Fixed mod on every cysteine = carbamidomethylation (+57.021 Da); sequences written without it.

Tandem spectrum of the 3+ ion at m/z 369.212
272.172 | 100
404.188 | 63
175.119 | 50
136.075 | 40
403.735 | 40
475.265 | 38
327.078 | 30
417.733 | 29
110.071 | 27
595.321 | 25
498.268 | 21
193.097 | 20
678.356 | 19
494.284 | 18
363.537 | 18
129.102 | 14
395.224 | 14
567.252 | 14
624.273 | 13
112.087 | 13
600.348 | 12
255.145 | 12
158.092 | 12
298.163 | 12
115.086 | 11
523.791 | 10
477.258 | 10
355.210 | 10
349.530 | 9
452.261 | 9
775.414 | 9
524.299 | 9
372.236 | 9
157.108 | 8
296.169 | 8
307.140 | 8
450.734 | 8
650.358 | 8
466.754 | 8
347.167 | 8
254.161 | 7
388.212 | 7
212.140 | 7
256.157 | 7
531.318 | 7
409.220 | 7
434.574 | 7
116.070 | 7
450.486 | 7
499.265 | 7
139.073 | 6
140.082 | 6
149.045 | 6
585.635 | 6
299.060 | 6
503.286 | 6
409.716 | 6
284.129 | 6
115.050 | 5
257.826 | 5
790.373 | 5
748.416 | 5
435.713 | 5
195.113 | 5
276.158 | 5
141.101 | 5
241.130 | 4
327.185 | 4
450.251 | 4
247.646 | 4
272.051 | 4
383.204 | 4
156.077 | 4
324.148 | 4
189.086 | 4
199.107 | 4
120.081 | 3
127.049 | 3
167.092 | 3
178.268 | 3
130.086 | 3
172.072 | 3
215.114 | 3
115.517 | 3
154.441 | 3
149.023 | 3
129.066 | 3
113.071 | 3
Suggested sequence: RPTRPPEPR
Reliability: firm
Close rivals: none
PTMs: none; Calculated mass: 1104.6152 Da; Bond coverage: 7 of 8; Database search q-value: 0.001; Taxon: Homo sapiens; Observed mass: 1104.614 Da
Fragment matches: Imm-R-NH3 = 112.087, y1-H2O = 157.108, y1-NH3 = 158.092, y1 = 175.119, b4-NH3²⁺ = 247.646, b2 = 254.161, y2-NH3 = 255.145, b4²⁺ = 256.157, y2 = 272.172, b5-NH3²⁺ = 296.169, y5²⁺ = 298.163, b3 = 355.210, precursor-NH3³⁺ = 363.537, y3-H2O = 383.204, b7-NH3²⁺ = 409.220, b7²⁺ = 417.733, internal PTRP = 452.261, y8-NH3²⁺ = 466.754, y8²⁺ = 475.265, b4-NH3 = 494.284, y4 = 498.268, y5 = 595.321, internal PTRPPE = 678.356

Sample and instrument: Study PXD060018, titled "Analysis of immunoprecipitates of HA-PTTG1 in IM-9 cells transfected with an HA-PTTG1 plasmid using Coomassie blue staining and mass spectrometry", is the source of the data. Species sampled: Homo sapiens. The sample: strain: IM-9; material: cells; genotype: overexpression of HA-PTTG1; treatment: anti-HA immunoprecipitation (bait HA-PTTG1); extract: anti-HA agarose immunoprecipitate, SDS-PAGE gel bands. For digestion, trypsin was used. Fragmentation by HCD; spectra measured on LTQ Orbitrap.